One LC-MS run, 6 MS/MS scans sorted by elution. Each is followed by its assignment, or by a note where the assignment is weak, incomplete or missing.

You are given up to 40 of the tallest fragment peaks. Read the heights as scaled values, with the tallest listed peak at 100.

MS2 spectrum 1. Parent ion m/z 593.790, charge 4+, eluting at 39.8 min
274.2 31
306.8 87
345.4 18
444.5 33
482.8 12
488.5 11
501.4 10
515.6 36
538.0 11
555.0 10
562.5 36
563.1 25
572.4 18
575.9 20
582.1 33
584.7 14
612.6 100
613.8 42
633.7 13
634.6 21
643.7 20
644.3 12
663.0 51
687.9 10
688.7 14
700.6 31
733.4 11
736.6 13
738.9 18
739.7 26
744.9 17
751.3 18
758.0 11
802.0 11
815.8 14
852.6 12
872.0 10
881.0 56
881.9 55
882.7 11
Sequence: TGDISGCKGAHEKTDEMPAVAVR
Conf.: 0.99
Next best: none in contention
Modifications: none; Elemental formula: C97H162N30O35S2; Protein: Sema domain-containing protein (GIV87, Q5GAC9); Species: Grouper iridovirus; Residues the ladder does not order: G2-I4, S5-K8, G9-D15, A21-R23
Peak labels: 345.4 y_3, 444.5 y_4, 515.6 y_5, 612.6 y_6, 538.0 y_15^3+, 663.0 y_19^3+, 758.0 y_22^3+, 751.3 b_15^2+, 501.4 b_15^3+, 815.8 b_16^2+, 881.0 b_17^2+, 872.0 b_17-18^2+, 274.2 b_3 or y_2, 700.6 y_20^3+ or b_21^3+

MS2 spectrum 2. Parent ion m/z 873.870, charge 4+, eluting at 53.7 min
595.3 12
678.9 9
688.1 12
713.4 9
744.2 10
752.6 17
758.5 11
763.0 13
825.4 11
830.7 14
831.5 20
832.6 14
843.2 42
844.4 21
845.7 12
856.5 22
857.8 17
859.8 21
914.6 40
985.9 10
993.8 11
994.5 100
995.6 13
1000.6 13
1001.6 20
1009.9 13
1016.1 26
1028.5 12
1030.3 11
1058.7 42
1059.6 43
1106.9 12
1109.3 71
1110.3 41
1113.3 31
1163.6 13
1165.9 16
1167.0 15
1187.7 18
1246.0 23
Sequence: GPPGHPGEDGVC[+57.0215]LTEC[+57.0215]AAC[+57.0215]VDATSEAC[+57.0215]KDC[+57.0215]IR picked at isotope +3
Conf.: 0.90
Next best: none in contention
Modifications: carbamidomethylation on C12, carbamidomethylation on C16, carbamidomethylation on C19, carbamidomethylation on C27 and carbamidomethylation on C30; Elemental formula: C138H221N43O53S5; Protein: Collagen-like protein (GIV63, Q5GAF3); Species: Grouper iridovirus; Residues the ladder does not order: G1-V11, C16-A18, D21-R32
Peak labels: 713.4 y_12^2+, 763.0 y_13^2+, 843.2 y_14^2+, 993.8 y_17^2+, 1058.7 y_18^2+, 1109.3 y_19^2+, 1165.9 y_20^2+, 1246.0 y_21^2+, 1000.6 b_11, 688.1 b_14^2+, 752.6 b_15^2+

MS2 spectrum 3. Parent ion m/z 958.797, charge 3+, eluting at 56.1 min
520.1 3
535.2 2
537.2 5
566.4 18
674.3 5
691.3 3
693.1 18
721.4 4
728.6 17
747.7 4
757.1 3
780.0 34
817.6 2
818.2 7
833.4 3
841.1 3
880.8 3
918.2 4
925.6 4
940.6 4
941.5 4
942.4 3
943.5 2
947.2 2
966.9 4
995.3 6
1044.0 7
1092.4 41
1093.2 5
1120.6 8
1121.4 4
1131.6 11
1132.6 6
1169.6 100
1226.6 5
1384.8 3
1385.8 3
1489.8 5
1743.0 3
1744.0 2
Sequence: FSGMNPGPPGPPGPAGAPGVPGQ[+0.9840]KGETGMAR
Conf.: 0.70
Next best: FSGMNPGPPGPPGPAGAPGVPGQKGETGMAR picked at isotope +1 (0.20)
Protein: Collagen-like protein (GIV63, Q5GAF3); Species: Grouper iridovirus
Peak labels (top candidate): 535.2 y_5, 721.4 y_7, 693.1 y_14^2+, 966.9 y_21^2+, 1044.0 y_23^2+, 1092.4 y_24^2+, 1169.6 y_26^2+, 780.0 y_26^3+, 1226.6 y_27^2+, 818.2 y_27^3+, 537.2 b_5, 691.3 b_7, 1489.8 b_17, 1743.0 b_20, 674.3 b_7-17, 925.6 b_10-17, 728.6 y_15^2+ or y_24^3+, 1744.0 b_20 isotope

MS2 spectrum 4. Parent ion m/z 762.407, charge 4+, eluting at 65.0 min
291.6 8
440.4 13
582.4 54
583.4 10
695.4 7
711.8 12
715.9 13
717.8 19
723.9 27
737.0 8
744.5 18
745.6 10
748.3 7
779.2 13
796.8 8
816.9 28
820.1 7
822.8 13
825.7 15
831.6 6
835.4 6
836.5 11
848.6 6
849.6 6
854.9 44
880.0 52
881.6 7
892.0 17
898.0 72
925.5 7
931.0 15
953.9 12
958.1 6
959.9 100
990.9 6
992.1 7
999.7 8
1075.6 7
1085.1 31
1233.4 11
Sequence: VASVESSSGEAFHVGKTPIVGQPSIPGGPVR
Conf.: 0.90
Next best: none in contention
Modifications: none; Elemental formula: C134H216N38O43; Protein: Alpha-2-HS-glycoprotein (AHSG, P12763); Species: Bos taurus; Residues the ladder does not order: V1-A2, S3-S6, S8-H13, V14-V20, G21-Q22, P23-S24, P26-R31
Peak labels: 582.4 y_6, 291.6 y_6^2+, 695.4 y_7, 440.4 y_9^2+, 880.0 y_18^2+, 796.8 y_24^3+, 825.7 y_25^3+, 959.9 y_29^3+, 992.1 b_20^2+, 1233.4 b_25^2+, 822.8 b_25^3+, 1075.6 b_22-18^2+, 854.9 b_26^3+ or y_26^3+, 583.4 y_6 isotope

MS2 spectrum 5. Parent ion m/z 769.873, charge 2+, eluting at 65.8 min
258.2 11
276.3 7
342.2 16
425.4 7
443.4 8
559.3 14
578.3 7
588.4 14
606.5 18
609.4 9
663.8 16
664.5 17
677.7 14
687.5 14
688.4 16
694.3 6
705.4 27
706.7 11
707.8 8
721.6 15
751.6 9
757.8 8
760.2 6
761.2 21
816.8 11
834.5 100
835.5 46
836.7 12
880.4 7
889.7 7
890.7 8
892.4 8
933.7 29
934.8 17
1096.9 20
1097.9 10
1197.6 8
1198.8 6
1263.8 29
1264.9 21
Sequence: PDETYVPKAFDEK
Conf.: 0.99
Next best: none in contention
Modifications: none; Elemental formula: C70H103N15O24; Protein: Albumin (ALB, P02769); Species: Bos taurus; Residues the ladder does not order: D2-E3, P7-K8, A9-D11, E12-K13
Peak labels: 276.3 y_2, 609.4 y_5, 834.5 y_7, 933.7 y_8, 1096.9 y_9, 1197.6 y_10, 721.6 y_12^2+, 342.2 b_3, 443.4 b_4, 606.5 b_5, 705.4 b_6, 1263.8 b_11, 425.4 b_4-18, 588.4 b_5-18, 687.5 b_6-18, 578.3 a_5, 761.2 parent-18^2+, 835.5 y_7 isotope, 934.8 y_8 isotope, 1097.9 y_9 isotope, 1198.8 y_10 isotope, 1264.9 b_11 isotope

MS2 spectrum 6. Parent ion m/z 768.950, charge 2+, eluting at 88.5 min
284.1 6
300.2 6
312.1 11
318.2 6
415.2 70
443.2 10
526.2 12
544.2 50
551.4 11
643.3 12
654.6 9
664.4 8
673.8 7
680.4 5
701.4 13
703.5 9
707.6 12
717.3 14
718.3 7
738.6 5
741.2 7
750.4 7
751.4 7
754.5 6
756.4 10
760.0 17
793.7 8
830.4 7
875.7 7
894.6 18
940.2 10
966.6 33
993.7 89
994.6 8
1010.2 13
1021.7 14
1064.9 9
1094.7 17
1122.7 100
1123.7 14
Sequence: DTIIKPLLVEPEGL
Conf.: 0.99
Next best: none in contention
Modifications: none; Elemental formula: C71H121N15O22; Protein: Alpha-2-macroglobulin (A2M, Q7SIH1); Species: Bos taurus; Residues the ladder does not order: D1-I4, P6-L7, E12-G13
Peak labels: 318.2 y_3, 415.2 y_4, 544.2 y_5, 643.3 y_6, 756.4 y_7, 966.6 y_9, 1094.7 y_10, 443.2 b_4, 894.6 b_8, 993.7 b_9, 1122.7 b_10, 703.5 b_13^2+, 300.2 y_3-18, 526.2 y_5-18, 312.1 b_3-18, 760.0 parent-18^2+, 994.6 b_9 isotope, 1123.7 b_10 isotope

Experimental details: The sample was taken from Grouper iridovirus. Three biological replicates of infected-cell supernatant were analysed; no uninfected control runs are included. Grouper kidney cells infected with GIV (MOI 0.1, 24 h); supernatant filtered through 0.1 µm, concentrated on 3 kDa centrifugal filters, trypsin digested; label-free LC-MS/MS on LTQ Orbitrap Velos. Experimental condition: strain: grouper kidney (GK) cell line; material: culture supernatant (secretome); treatment: Grouper iridovirus infection; dose: MOI 0.1; time: 24 hours post infection; extract: 0.1 µm filtered, 3 kDa concentrated supernatant proteins. The digesting enzyme was trypsin. Precursors were fragmented using CID; instrument: LTQ Orbitrap Velos. Low-resolution MS/MS; allow 0.5 m/z on fragment masses.